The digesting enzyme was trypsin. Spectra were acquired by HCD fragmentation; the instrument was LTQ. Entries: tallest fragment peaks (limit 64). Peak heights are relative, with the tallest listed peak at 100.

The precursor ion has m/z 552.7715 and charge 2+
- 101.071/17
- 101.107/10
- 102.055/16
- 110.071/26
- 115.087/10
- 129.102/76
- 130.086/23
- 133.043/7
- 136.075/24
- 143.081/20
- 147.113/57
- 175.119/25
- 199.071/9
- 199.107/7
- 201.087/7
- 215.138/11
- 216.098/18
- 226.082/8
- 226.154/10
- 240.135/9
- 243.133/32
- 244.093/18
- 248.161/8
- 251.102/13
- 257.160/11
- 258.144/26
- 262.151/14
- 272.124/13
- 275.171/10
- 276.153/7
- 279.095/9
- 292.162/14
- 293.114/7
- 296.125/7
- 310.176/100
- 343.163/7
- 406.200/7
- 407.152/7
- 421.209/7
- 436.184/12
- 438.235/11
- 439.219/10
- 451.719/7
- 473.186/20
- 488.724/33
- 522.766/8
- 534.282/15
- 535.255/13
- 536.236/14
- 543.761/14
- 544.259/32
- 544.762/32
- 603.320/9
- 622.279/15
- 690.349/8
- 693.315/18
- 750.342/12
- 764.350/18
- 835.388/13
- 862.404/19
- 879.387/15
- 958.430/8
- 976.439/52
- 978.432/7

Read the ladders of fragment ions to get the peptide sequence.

The 2+ precursor ion, m/z 552.7715, has neutral mass 1103.528 Da.

Beginning at water plus a proton (19.018), read the y ions from the C-terminus:
y1 147.113: +128.095 = K
y2 276.153: +129.040 = E
y3 436.184: +160.031 = C(+57.02)
y(n) 750.342: +314.158 = a gap that could be K + W
y(n) 879.387: +129.045 = E
y(n) 976.439: +97.052 = P
End of the y ladder to MH+: 128.10 = K

b fragments, read from the N-terminus, starting with one proton (1.007):
b2 226.154: +225.147 = a gap that could be K + P
b(n) 958.430: +732.276 = a gap (residues unknown)
Delta mass, final b ion to full peptide (MH+ minus water): 128.10 = K

Together the steps give KPE[gap 314.158]C[Carbamidomethyl]EK, with each open stretch written as its mass.

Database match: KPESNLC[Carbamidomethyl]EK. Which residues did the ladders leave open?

- SNL: calculated 314.159, observed 314.158
The peptide's calculated mass is 1103.528 Da.

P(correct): 0.99
What each peak is:
101.107 a1
102.055 imm(E)
129.102 y1-H2O
130.086 y1-NH3
133.043 imm(C(cam))
147.113 y1
226.154 b2
258.144 y2-H2O
276.153 y2
436.184 y3
488.724 y8++
543.761 parent-H2O++
544.259 parent-NH3++
544.762 parent-NH3++ isotope
750.342 y6
879.387 y7
958.430 b8
976.439 y8